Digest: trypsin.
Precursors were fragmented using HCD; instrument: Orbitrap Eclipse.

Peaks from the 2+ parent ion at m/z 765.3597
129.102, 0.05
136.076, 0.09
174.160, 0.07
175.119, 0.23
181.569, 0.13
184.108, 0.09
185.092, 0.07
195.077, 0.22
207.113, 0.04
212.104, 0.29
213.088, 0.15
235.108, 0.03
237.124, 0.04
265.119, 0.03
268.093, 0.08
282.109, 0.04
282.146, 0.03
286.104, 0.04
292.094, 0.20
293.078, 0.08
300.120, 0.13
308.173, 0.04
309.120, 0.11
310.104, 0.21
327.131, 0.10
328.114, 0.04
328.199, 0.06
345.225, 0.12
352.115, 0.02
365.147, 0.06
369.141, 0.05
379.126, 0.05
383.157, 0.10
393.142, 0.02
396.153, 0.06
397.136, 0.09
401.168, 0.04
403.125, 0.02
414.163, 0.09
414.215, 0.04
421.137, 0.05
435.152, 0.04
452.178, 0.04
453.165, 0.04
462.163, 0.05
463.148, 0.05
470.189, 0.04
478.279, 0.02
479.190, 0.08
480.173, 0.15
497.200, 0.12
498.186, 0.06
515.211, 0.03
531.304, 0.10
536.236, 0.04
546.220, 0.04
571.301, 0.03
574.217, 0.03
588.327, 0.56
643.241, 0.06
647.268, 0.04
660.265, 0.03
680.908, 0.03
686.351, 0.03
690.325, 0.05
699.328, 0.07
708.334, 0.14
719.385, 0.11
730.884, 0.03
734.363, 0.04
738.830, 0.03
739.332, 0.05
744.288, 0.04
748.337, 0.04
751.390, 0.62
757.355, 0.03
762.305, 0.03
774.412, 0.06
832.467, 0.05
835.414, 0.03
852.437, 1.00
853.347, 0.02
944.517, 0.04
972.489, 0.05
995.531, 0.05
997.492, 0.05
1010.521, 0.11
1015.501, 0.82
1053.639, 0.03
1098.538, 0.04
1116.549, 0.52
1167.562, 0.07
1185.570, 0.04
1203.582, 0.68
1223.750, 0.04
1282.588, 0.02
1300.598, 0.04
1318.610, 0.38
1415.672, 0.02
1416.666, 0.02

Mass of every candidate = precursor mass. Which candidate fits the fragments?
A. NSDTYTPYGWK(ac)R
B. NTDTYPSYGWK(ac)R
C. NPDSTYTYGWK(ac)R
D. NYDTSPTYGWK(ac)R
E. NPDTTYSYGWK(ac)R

C, that is, NPDSTYTYGWK(ac)R. Totals of matched b and y ions: 7 for A, 8 for B, 16 for C, 9 for D and 11 for E.

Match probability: 99%
Peak assignments: {"imm(Y)": 136.076, "y1": 175.119, "a2": 184.108, "PD-CO internal": 185.092, "b2-NH3": 195.077, "b2": 212.104, "PD internal": 213.088, "TY-CO internal": 237.124, "TY internal": 265.119, "PDS-H2O internal": 282.109, "PDS internal": 300.120, "b3-H2O": 309.120, "b3-NH3": 310.104, "b3": 327.131, "y2-NH3": 328.199, "y2": 345.225, "b4-H2O": 396.153, "b4-NH3": 397.136, "PDST internal": 401.168, "b4": 414.163, "GWK(ac) internal": 414.215, "b5-H2O": 497.200, "b5-NH3": 498.186, "b5": 515.211, "y3": 531.304, "y4-NH3": 571.301, "y4": 588.327, "b6-H2O": 660.265, "y11-H2O++": 699.328, "y11++": 708.334, "y5-NH3": 734.363, "y5": 751.390, "y6-NH3": 835.414, "y6": 852.437, "y7-H2O": 997.492, "y7": 1015.501, "y8-H2O": 1098.538, "y8": 1116.549, "y9-H2O": 1185.570, "y9": 1203.582, "y10-H2O": 1300.598, "y10": 1318.610, "y11": 1415.672, "y11 iso1": 1416.666}